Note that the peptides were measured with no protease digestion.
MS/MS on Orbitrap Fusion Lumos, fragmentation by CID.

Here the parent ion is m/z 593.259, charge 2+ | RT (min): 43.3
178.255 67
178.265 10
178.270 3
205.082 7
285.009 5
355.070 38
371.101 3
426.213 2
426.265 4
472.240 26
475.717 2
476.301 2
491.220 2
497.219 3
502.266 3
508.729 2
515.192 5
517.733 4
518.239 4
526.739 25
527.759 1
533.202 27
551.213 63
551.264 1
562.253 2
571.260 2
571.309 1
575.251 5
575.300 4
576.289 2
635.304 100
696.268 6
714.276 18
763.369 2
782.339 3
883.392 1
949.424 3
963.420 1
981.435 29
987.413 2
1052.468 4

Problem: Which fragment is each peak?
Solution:
ion	m/z
y2	205.08
y5	472.24
y6	635.30
y7	782.34
y8	883.39
b6	551.21
b7	714.28
b10	981.44
b11	1052.47
b6-H2O	533.20
b7-H2O	696.27
b10-H2O	963.42

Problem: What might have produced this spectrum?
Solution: SGGTTM(+15.99)YPGIAD, near certain

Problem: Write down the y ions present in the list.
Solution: y2, y5, y6, y7 and y8.

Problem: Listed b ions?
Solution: b6, b7, b10 and b11.

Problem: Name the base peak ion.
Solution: The identity of the m/z 635.304 peak is y6: the last 6 residues (YPGIAD), charge 1+.

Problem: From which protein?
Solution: Actin, cytoplasmic 2 (ACTG1, P63261), residues 300 to 311 (other genes whose proteins hold it: 5).